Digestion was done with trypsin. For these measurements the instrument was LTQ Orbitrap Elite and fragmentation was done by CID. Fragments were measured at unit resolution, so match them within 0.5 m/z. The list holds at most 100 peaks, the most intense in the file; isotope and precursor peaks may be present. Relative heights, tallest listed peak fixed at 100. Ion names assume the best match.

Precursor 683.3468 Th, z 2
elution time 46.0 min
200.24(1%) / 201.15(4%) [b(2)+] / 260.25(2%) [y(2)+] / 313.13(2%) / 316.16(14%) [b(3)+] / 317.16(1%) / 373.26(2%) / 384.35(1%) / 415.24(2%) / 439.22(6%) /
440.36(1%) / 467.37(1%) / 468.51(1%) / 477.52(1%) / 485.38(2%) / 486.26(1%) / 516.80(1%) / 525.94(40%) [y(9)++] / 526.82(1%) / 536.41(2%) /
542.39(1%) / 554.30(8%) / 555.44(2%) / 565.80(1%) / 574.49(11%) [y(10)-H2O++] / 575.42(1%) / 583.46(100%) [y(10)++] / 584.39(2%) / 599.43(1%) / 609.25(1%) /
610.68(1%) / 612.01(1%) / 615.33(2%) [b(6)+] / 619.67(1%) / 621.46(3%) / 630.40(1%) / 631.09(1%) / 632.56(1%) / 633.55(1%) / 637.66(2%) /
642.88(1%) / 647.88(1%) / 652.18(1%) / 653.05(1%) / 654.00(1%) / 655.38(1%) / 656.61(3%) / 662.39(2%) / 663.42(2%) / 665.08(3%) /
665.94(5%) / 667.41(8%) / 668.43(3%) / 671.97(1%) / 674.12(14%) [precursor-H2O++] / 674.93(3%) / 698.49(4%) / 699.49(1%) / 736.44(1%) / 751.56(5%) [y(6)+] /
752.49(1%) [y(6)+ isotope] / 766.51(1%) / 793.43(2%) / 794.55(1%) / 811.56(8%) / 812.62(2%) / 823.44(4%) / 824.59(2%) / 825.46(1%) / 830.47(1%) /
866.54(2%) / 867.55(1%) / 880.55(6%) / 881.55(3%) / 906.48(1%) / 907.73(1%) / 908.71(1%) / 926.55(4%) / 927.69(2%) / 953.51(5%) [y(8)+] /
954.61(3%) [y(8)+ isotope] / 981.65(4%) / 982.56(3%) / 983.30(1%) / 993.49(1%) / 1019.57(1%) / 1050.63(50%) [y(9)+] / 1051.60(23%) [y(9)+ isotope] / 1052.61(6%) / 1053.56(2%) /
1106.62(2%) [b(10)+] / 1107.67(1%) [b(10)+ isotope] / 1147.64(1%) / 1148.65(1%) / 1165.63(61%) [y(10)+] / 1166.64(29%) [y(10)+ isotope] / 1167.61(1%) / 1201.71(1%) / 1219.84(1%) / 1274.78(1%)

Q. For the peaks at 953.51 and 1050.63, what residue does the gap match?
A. The observed gap, 97.12, agrees with the residue mass of proline (P), 97.05.

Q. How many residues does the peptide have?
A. 12 residues long.

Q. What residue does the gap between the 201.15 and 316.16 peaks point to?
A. A residue mass of 115.03, that of aspartate (D), matches the observed gap of 115.01.

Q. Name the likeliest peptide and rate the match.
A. TVDPSDNTYILK [99%]

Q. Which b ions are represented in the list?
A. b2, b3, b6 and b10.

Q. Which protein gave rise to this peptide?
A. Cell wall protein V (cwpV, B6EFG6), residues 542 to 553; number of other genes with the same peptide: 1.

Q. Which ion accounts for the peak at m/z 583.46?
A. That peak, m/z 583.46, is y(10)++: the last 10 residues (DPSDNTYILK), charge 2+.

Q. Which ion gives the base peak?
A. It is y(10)++ at m/z 583.46: the last 10 residues (DPSDNTYILK), charge 2+.